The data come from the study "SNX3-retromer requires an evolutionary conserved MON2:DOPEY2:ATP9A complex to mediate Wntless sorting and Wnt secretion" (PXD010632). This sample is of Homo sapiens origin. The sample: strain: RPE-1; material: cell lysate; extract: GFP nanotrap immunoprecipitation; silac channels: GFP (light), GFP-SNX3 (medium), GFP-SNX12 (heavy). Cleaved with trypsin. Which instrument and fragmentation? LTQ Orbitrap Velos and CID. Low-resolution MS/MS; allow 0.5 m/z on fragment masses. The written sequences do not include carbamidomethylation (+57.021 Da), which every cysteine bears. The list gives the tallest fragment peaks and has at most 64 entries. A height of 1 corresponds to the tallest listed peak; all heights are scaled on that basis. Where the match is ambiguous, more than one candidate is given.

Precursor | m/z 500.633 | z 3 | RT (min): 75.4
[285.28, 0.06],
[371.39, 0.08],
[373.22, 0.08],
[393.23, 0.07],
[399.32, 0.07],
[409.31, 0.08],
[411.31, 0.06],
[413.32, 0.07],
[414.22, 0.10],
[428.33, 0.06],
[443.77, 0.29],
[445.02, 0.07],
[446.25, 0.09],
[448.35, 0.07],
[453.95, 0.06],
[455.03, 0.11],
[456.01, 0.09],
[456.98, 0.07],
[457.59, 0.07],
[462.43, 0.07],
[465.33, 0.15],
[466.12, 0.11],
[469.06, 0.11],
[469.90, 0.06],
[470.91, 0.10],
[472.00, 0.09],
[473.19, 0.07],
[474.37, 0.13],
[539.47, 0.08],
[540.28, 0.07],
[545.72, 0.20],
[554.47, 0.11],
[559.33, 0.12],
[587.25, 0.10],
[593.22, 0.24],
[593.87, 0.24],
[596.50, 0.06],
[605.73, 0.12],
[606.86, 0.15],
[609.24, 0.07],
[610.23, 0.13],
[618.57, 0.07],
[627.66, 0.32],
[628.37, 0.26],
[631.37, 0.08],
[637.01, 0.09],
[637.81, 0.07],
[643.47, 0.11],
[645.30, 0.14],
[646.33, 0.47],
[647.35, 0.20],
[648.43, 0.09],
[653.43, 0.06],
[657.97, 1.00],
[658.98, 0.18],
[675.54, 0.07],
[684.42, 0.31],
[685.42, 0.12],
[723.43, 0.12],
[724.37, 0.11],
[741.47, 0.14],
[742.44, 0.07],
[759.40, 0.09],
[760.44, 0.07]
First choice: K(+4.03)IFFNSLSLHASK(+4.03)
Match confidence: high
Molecular formula: C70H102[2H]8N18O18
From protein: Conserved oligomeric Golgi complex subunit 6 (COG6, Q9Y2V7)
Taxon: Homo sapiens
Observed mass: 1498.877 Da
Residues the ladder does not order: F4-S6, A11-K13
Annotation:
[285.28, 0.06] "n/a",
[371.39, 0.08] "n/a",
[373.22, 0.08] "n/a",
[393.23, 0.07] "b3+",
[399.32, 0.07] "n/a",
[409.31, 0.08] "n/a",
[411.31, 0.06] "n/a",
[413.32, 0.07] "n/a",
[414.22, 0.10] "n/a",
[428.33, 0.06] "n/a",
[443.77, 0.29] "n/a",
[445.02, 0.07] "n/a",
[446.25, 0.09] "y4+",
[448.35, 0.07] "n/a",
[453.95, 0.06] "n/a",
[455.03, 0.11] "n/a",
[456.01, 0.09] "n/a",
[456.98, 0.07] "n/a",
[457.59, 0.07] "n/a",
[462.43, 0.07] "n/a",
[465.33, 0.15] "n/a",
[466.12, 0.11] "n/a",
[469.06, 0.11] "n/a",
[469.90, 0.06] "n/a",
[470.91, 0.10] "n/a",
[472.00, 0.09] "n/a",
[473.19, 0.07] "n/a",
[474.37, 0.13] "n/a",
[539.47, 0.08] "n/a",
[540.28, 0.07] "n/a",
[545.72, 0.20] "n/a",
[554.47, 0.11] "y10++",
[559.33, 0.12] "y5+",
[587.25, 0.10] "n/a",
[593.22, 0.24] "n/a",
[593.87, 0.24] "n/a",
[596.50, 0.06] "b10++",
[605.73, 0.12] "n/a",
[606.86, 0.15] "n/a",
[609.24, 0.07] "n/a",
[610.23, 0.13] "n/a",
[618.57, 0.07] "n/a",
[627.66, 0.32] "y11++",
[628.37, 0.26] "n/a",
[631.37, 0.08] "n/a",
[637.01, 0.09] "n/a",
[637.81, 0.07] "n/a",
[643.47, 0.11] "n/a",
[645.30, 0.14] "n/a",
[646.33, 0.47] "y6+",
[647.35, 0.20] "y6+ M+1",
[648.43, 0.09] "n/a",
[653.43, 0.06] "n/a",
[657.97, 1.00] "n/a",
[658.98, 0.18] "n/a",
[675.54, 0.07] "n/a",
[684.42, 0.31] "y12++",
[685.42, 0.12] "n/a",
[723.43, 0.12] "n/a",
[724.37, 0.11] "n/a",
[741.47, 0.14] "b6+",
[742.44, 0.07] "b6+ M+1",
[759.40, 0.09] "y7+",
[760.44, 0.07] "n/a"